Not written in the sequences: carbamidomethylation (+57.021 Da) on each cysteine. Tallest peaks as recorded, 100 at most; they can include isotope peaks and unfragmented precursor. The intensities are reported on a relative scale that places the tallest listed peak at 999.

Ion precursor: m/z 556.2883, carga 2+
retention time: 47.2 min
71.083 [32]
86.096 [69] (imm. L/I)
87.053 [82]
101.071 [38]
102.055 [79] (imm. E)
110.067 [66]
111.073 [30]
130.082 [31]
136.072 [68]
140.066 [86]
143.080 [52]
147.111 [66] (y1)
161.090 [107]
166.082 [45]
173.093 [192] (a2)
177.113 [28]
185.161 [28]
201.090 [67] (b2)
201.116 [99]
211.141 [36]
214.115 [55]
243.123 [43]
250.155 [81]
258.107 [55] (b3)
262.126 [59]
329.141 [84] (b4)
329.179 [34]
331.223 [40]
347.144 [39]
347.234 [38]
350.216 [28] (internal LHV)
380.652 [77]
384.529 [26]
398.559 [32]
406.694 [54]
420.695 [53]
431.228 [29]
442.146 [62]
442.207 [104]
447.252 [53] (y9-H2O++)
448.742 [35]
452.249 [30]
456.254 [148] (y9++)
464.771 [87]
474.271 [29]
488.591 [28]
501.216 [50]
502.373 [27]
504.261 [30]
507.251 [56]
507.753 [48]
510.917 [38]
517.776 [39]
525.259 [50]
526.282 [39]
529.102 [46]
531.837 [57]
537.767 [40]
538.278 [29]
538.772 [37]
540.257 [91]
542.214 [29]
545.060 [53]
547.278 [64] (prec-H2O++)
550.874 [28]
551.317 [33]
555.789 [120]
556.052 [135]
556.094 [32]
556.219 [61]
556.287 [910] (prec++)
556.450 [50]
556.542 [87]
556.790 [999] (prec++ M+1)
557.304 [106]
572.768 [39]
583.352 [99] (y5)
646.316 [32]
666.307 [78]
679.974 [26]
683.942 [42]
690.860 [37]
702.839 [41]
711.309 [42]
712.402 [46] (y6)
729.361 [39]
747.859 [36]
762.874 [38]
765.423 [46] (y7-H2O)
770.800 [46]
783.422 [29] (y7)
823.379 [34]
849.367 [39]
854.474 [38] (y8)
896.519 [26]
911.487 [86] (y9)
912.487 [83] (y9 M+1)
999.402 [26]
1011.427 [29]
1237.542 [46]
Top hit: AEGAAESLHVK - 99%
Calculated mass: 1110.5669 Da
Bonds covered: 6 of 10
Observed mass: 1110.562 Da
Residues whose order the peaks leave open: A1-E2, S7-V10

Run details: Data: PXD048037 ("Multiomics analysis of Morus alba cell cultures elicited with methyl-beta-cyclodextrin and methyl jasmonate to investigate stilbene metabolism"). Sampled organism(s): Morus alba. Experimental condition: material: suspension culture cells; extract: total protein, phenol extraction, tryptic digest. Protease used: trypsin. Setup: 6550 iFunnel Q-TOF LC/MS, CID.